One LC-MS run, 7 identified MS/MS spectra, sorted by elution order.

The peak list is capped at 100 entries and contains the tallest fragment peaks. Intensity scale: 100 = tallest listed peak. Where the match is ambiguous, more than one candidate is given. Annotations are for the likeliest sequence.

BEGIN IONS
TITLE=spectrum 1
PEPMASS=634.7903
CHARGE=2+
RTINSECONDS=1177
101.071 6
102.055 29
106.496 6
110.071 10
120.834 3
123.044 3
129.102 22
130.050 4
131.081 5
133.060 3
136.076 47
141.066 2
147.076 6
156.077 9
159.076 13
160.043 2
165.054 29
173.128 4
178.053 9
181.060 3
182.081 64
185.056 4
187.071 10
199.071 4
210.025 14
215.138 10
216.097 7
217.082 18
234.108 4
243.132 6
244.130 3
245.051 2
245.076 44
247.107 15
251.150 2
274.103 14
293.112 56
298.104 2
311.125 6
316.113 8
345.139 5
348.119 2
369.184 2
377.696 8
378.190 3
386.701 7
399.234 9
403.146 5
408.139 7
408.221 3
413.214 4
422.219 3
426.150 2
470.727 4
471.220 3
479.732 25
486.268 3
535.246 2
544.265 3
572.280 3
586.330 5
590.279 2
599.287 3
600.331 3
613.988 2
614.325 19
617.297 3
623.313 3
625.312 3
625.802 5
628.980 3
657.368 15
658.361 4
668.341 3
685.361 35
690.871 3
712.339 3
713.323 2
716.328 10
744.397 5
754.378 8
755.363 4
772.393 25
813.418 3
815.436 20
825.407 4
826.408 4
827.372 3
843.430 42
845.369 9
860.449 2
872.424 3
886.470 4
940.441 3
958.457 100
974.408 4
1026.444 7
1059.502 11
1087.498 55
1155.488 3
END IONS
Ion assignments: [(182.081, "y1 +Y"), (311.125, "y2 +E"), (426.150, "y3 +D"), (1026.444, "y9"), (1155.488, "y10 +E"), (243.132, "b2 +IE"), (399.234, "b3 +R"), (486.268, "b4 +S"), (614.325, "b5 +Q"), (685.361, "b6 +A"), (772.393, "b7 +S"), (386.701, "b7^2"), (843.430, "b8 +A"), (422.219, "b8^2"), (958.457, "b9 +D"), (479.732, "b9^2"), (1087.498, "b10 +E"), (293.112, "y2-H2O"), (408.139, "y3-H2O"), (668.341, "b6-NH3"), (754.378, "b7-H2O"), (755.363, "b7-NH3"), (377.696, "b7-H2O^2"), (378.190, "b7-NH3^2"), (826.408, "b8-NH3"), (413.214, "b8-H2O^2"), (940.441, "b9-H2O"), (470.727, "b9-H2O^2"), (471.220, "b9-NH3^2"), (535.246, "b10-H2O^2"), (215.138, "a2"), (586.330, "a5"), (657.368, "a6"), (744.397, "a7"), (815.436, "a8"), (1059.502, "a10"), (131.081, "internal AS-CO"), (141.066, "internal AS-H2O"), (159.076, "internal AS"), (187.071, "internal AD"), (216.097, "internal SQ"), (217.082, "internal DE-CO"), (245.076, "internal DE"), (274.103, "internal SAD"), (298.104, "internal ADE-H2O"), (316.113, "internal ADE"), (345.139, "internal ASAD"), (403.146, "internal SADE"), (101.071, "immonium Q"), (102.055, "immonium E"), (136.076, "immonium Y")]
Potential peptides:
- IERSQASADEY, probability 99%
Modifications: none
Formula: C52H81N15O22
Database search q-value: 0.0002

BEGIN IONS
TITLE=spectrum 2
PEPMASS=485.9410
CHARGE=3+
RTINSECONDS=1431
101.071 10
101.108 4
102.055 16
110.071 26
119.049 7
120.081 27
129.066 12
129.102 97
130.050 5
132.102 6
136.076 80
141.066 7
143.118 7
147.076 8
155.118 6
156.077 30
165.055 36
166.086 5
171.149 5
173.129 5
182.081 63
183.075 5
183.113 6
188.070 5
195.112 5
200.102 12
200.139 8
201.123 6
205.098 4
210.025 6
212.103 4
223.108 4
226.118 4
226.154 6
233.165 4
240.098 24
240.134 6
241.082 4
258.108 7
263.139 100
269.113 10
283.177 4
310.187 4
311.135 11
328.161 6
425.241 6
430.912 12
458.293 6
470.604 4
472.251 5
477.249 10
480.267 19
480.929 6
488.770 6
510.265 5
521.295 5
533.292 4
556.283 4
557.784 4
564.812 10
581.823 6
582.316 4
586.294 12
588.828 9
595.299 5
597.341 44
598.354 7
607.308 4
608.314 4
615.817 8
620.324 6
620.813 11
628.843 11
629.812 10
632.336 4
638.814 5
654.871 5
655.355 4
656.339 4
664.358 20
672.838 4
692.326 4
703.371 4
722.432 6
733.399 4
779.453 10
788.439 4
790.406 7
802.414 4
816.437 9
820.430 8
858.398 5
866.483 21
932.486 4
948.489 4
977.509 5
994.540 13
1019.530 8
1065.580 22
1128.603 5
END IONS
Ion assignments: [(166.086, "y1 +F"), (263.139, "y2 +P"), (632.336, "y6"), (788.439, "y7 +R"), (521.295, "y10^2 +GPV"), (564.812, "y11^2 +S"), (628.843, "y12^2 +Q"), (664.358, "y13^2 +A"), (200.139, "b2 +KA"), (472.251, "b5 +QSG"), (1065.580, "b11"), (533.292, "b11^2"), (597.341, "b12^2 +K"), (620.324, "y12-NH3^2"), (655.355, "y13-H2O^2"), (183.113, "b2-NH3"), (310.187, "b3-H2O"), (588.828, "b12-NH3^2"), (101.108, "a1"), (480.267, "precursor-NH3^3"), (283.177, "internal GPK"), (101.071, "immonium Q"), (120.081, "immonium F")]
Potential peptides:
- KAQSGPVRSGPKPF, probability 99%
Modifications: none
Formula: C65H106N20O18
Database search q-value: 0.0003

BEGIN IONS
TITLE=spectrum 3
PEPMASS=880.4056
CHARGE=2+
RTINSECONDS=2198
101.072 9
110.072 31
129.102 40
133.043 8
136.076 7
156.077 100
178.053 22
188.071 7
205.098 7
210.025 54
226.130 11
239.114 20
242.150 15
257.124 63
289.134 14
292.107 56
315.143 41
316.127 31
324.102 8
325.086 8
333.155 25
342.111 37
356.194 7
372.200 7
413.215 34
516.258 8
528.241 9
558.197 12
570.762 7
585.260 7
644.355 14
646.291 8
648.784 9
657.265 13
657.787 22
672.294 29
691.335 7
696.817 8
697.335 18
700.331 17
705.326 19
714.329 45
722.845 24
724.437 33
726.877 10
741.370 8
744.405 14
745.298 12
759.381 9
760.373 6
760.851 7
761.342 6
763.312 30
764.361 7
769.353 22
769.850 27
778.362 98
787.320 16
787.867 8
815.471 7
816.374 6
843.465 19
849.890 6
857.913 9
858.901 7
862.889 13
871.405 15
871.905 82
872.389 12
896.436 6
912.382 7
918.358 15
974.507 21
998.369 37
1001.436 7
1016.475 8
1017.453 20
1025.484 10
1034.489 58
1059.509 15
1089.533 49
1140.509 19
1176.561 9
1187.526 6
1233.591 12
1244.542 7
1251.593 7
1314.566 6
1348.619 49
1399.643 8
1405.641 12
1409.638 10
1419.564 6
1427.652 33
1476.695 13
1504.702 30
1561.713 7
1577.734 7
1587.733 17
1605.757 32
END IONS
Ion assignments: [(205.098, "y1 +W"), (333.155, "y2 +Q"), (1001.436, "y8"), (1244.542, "y10 +KD"), (816.374, "y13^2 +C[+57.0215]QV"), (289.134, "b2 +KC[+57.0215]"), (516.258, "b4 +QV"), (644.355, "b5 +K"), (759.381, "b6 +D"), (896.436, "b7 +H"), (1025.484, "b8 +E"), (1140.509, "b9 +D"), (570.762, "b9^2"), (1314.566, "b11 +SS"), (657.787, "b11^2"), (1427.652, "b12 +L"), (714.329, "b12^2"), (778.362, "b13^2 +Q"), (315.143, "y2-H2O"), (316.127, "y2-NH3"), (741.370, "b6-H2O"), (648.784, "b11-H2O^2"), (1409.638, "b12-H2O"), (705.326, "b12-H2O^2"), (769.353, "b13-H2O^2"), (769.850, "b13-NH3^2"), (871.405, "precursor-H2O^2"), (871.905, "precursor-NH3^2"), (101.072, "immonium Q"), (110.072, "immonium H"), (133.043, "immonium C(cam)")]
Potential peptides:
- KC[+57.0215]QVKDHEDSSLQW, probability 99%
Modifications: carbamidomethylation on C2
Formula: C74H114N22O26S
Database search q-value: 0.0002

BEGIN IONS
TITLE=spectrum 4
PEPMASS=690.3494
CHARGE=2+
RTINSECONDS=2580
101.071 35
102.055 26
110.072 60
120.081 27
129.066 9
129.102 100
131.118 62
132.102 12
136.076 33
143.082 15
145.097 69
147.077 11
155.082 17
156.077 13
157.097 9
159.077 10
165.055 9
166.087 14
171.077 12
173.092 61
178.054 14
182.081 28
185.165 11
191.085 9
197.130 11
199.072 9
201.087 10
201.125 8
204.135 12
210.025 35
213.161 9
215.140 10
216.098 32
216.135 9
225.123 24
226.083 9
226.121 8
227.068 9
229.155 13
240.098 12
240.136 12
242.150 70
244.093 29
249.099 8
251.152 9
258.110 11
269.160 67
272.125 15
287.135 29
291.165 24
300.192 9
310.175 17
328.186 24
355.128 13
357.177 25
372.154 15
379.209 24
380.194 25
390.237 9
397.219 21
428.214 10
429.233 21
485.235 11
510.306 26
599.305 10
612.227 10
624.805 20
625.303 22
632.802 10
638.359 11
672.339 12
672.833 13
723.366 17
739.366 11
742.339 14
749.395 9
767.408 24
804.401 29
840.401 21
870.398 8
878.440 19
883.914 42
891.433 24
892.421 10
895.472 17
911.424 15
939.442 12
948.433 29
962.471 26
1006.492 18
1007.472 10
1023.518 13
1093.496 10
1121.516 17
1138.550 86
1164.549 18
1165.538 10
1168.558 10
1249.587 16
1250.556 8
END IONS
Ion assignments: [(132.102, "y1 +L"), (269.160, "y2 +H"), (397.219, "y3 +Q"), (510.306, "y4 +I"), (638.359, "y5 +Q"), (767.408, "y6 +E"), (895.472, "y7 +Q"), (1023.518, "y8 +Q"), (1138.550, "y9 +D"), (242.150, "b2 +IQ"), (357.177, "b3 +D"), (485.235, "b4 +Q"), (742.339, "b6 +QE"), (870.398, "b7 +Q"), (624.805, "b10^2 +IQH"), (251.152, "y2-H2O"), (379.209, "y3-H2O"), (380.194, "y3-NH3"), (749.395, "y6-H2O"), (878.440, "y7-NH3"), (1006.492, "y8-NH3"), (1121.516, "y9-NH3"), (1249.587, "y10-NH3"), (625.303, "y10-NH3^2"), (225.123, "b2-NH3"), (372.154, "internal QDQ"), (101.071, "immonium Q"), (102.055, "immonium E"), (110.072, "immonium H")]
Potential peptides:
- IQDQQEQIQHL, probability 99%
Modifications: none
Formula: C58H94N18O21
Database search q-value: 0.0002

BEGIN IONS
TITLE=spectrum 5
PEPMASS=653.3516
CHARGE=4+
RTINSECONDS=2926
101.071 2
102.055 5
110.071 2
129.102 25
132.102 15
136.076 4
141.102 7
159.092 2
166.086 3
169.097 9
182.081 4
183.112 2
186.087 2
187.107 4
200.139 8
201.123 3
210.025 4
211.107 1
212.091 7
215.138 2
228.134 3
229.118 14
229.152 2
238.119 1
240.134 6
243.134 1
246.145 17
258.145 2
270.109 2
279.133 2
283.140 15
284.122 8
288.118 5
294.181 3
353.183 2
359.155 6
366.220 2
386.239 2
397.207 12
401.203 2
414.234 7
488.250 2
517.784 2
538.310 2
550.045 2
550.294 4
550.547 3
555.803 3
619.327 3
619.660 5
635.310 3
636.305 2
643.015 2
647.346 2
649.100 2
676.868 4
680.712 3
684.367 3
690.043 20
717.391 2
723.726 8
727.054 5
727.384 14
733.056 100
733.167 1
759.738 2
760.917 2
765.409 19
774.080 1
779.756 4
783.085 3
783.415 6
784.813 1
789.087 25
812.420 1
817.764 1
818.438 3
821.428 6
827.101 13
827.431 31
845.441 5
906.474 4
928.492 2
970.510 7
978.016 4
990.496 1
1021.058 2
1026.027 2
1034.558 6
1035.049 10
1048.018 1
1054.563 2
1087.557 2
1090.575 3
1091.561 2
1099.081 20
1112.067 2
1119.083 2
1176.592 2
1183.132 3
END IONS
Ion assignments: [(132.102, "y1 +L"), (246.145, "y2 +N"), (414.234, "y4 +PA"), (258.145, "b2 +KE"), (386.239, "b3 +K"), (845.441, "b7"), (1087.557, "b9 +LE"), (928.492, "b16^2"), (619.327, "b16^3"), (978.016, "b17^2 +V"), (1034.558, "b18^2 +L"), (690.043, "b18^3"), (1099.081, "b19^2 +E"), (733.056, "b19^3"), (765.409, "b20^3 +P"), (1183.132, "b21^2 +A"), (789.087, "b21^3"), (827.101, "b22^3 +N"), (229.118, "y2-NH3"), (397.207, "y4-NH3"), (240.134, "b2-H2O"), (228.134, "b4-H2O^2"), (827.431, "b7-H2O"), (1090.575, "b19-NH3^2"), (649.100, "precursor-NH3^4"), (141.102, "internal PA-CO"), (169.097, "internal PA"), (186.087, "internal AN"), (215.138, "internal LE-CO"), (243.134, "internal LE"), (283.140, "internal PAN"), (101.071, "immonium Q"), (102.055, "immonium E"), (619.660, "b16^3 isotope")]
Potential peptides:
- KEKSEKDLEQRRAAGEVLEPANL, probability 99%
Modifications: none
Formula: C110H188N34O39
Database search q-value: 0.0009

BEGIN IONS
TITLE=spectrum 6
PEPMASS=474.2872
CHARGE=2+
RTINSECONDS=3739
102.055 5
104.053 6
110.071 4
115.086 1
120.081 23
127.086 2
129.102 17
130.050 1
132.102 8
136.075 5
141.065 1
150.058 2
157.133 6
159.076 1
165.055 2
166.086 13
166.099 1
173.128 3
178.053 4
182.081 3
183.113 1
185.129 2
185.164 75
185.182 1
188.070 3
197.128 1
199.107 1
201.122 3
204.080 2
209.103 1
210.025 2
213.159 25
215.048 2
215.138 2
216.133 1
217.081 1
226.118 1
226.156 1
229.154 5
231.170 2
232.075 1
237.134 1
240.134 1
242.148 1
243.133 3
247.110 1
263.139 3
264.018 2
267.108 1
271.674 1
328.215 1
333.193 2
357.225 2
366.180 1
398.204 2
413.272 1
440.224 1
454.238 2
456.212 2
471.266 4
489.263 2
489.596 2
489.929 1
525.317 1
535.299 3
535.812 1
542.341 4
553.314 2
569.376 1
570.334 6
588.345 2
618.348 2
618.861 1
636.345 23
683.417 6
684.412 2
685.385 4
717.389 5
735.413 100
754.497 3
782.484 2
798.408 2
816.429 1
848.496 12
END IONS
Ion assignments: [(166.086, "y1 +F"), (535.299, "y4 +RNV"), (636.345, "y5 +T"), (735.413, "y6 +V"), (848.496, "y7 +I"), (213.159, "b2 +VI"), (413.272, "b4 +VT"), (569.376, "b5 +R"), (683.417, "b6 +N"), (782.484, "b7 +V"), (185.164, "a2"), (173.128, "internal VT-CO"), (183.113, "internal VT-H2O"), (201.122, "internal VT"), (357.225, "internal VTR"), (471.266, "internal VTRN"), (120.081, "immonium F")]
Potential peptides:
- VIVTRNVF, probability 99%
Modifications: none
Formula: C44H74N12O11
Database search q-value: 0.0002

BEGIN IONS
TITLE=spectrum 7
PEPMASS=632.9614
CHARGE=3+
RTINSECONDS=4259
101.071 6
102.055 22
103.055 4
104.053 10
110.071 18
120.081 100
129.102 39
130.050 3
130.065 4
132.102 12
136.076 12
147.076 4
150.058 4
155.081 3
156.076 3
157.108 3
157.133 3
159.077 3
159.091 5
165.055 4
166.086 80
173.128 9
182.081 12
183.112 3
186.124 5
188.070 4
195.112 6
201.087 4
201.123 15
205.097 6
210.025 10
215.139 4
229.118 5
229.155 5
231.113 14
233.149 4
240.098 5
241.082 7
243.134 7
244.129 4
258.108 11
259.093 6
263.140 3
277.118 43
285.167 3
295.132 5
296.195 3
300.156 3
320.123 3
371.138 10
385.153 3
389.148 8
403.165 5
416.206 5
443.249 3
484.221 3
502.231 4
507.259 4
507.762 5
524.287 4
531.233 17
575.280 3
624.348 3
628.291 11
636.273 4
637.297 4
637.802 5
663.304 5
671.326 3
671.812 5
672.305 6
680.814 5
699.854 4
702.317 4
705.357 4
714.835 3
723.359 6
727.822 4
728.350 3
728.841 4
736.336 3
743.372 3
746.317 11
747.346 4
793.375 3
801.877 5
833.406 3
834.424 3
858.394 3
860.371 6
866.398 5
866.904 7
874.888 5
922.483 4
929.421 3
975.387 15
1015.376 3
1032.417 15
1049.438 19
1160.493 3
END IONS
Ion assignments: [(166.086, "y1 +F"), (295.132, "y2 +E"), (922.483, "y8"), (285.167, "b2 +RQ"), (416.206, "b3 +M"), (531.233, "b4 +D"), (746.317, "b6 +TN"), (860.371, "b7 +N"), (975.387, "b8 +D"), (1032.417, "b9 +G"), (1160.493, "b10 +K"), (637.297, "b11^2 +L"), (680.814, "b12^2 +S"), (801.877, "b14^2 +LE"), (866.398, "b15^2 +E"), (277.118, "y2-H2O"), (1015.376, "b9-NH3"), (628.291, "b11-H2O^2"), (671.812, "b12-H2O^2"), (672.305, "b12-NH3^2"), (728.350, "b13-H2O^2"), (728.841, "b13-NH3^2"), (793.375, "b14-NH3^2"), (173.128, "internal LS-CO"), (183.112, "internal LS-H2O"), (186.124, "internal GK"), (201.123, "internal LS"), (215.139, "internal LE-CO"), (241.082, "internal EE-H2O"), (243.134, "internal LE"), (259.093, "internal EE"), (443.249, "internal LSLE"), (101.071, "immonium Q"), (102.055, "immonium E"), (104.053, "immonium M"), (120.081, "immonium F"), (637.802, "b11^2 isotope"), (866.904, "b15^2 isotope")]
Potential peptides:
- RQMDTNNDGKLSLEEF, probability 99%
Modifications: none
Formula: C78H125N23O30S
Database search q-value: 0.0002

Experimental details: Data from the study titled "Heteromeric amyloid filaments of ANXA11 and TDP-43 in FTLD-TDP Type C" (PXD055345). Source organism: Homo sapiens. Sample conditions: material: prefrontal cortex, sarkosyl-insoluble filament extract; clinical group: FTLD-TDP type C; extract: sarkosyl-insoluble, chymotrypsin digest; fraction: 1. Digestion was done with chymotrypsin. MS/MS on Q Exactive Plus, fragmentation by HCD.